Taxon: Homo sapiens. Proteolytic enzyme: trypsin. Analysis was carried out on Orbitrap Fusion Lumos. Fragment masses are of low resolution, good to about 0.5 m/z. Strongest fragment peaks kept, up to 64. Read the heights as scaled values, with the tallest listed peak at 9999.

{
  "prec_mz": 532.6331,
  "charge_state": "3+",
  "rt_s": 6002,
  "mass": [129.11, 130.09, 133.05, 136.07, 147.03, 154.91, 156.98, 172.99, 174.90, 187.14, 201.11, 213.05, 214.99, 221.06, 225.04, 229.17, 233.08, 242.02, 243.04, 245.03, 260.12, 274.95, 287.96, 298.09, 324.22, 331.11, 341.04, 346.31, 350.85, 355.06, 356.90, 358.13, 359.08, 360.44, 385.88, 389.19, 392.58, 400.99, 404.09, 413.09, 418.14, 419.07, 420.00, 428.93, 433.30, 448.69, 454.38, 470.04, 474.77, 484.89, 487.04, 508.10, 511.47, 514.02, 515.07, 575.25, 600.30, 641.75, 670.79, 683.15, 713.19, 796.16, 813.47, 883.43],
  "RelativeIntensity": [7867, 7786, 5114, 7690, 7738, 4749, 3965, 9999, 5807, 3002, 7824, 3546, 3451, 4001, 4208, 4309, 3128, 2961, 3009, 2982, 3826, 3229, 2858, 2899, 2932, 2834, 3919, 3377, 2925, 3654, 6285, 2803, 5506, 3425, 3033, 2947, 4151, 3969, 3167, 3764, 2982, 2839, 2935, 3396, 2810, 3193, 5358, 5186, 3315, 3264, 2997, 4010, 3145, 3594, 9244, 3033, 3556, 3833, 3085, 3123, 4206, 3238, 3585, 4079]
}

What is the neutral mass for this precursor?
Computed: 1594.877 Da. Method: (m/z − 1.00728) × 3.

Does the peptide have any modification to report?
Modified: yes (oxidation on M3).

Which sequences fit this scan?
AEM(+15.99)LDHAVLLQVIK [0.99]

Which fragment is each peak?
147.03 (y1), 260.12 (y2), 359.08 (y3), 487.04 (y4), 600.30 (y5), 201.11 (b2), 392.58 (b7++), 242.02 (y2-H2O), 172.99 (a2), 713.19 (b6 or y6), 883.43 (y8 or b8)

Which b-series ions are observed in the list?
b2 and b7.

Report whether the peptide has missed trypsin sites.
Missed sites: 0.

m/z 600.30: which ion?
m/z 600.30 = y5; the last 5 residues (LQVIK), charge 1+.